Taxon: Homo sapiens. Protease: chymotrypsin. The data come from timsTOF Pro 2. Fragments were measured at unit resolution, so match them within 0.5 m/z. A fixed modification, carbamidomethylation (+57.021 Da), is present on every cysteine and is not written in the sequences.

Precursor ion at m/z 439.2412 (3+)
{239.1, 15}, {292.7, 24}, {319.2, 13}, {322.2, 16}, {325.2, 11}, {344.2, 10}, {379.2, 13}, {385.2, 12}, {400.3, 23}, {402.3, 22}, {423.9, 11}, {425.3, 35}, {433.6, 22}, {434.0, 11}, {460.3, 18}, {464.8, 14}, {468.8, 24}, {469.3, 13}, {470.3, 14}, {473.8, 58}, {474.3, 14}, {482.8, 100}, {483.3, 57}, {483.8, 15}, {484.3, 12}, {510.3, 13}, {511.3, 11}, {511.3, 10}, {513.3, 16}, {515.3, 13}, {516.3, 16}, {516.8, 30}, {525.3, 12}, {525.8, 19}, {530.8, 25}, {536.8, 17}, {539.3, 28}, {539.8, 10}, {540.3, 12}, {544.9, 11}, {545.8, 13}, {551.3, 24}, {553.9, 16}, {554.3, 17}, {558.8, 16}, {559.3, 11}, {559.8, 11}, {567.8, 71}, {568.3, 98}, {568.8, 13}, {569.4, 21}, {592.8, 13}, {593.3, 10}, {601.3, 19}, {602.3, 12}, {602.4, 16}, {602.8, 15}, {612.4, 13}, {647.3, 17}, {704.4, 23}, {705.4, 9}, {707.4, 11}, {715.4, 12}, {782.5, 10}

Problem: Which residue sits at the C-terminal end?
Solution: Tyrosine, i.e. Y.

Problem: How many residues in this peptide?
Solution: Number of residues: 12.

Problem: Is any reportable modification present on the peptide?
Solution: No modification to report.

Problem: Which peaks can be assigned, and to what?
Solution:
* 239.1 = y2 +GY
* 704.4 = y7
* 402.3 = y8²⁺ +V
* 385.2 = b3 +IRD
* 513.3 = b4 +K
* 612.4 = b5 +V
* 482.8 = b9²⁺
* 539.3 = b10²⁺ +L
* 567.8 = b11²⁺ +G
* 473.8 = b9-H2O²⁺
* 705.4 = y7 M+1

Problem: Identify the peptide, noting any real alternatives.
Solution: IRDKVAGHSLGY
Conf.: 99%
Runners-up: none

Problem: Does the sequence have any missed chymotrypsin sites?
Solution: Missed after L10; count 1.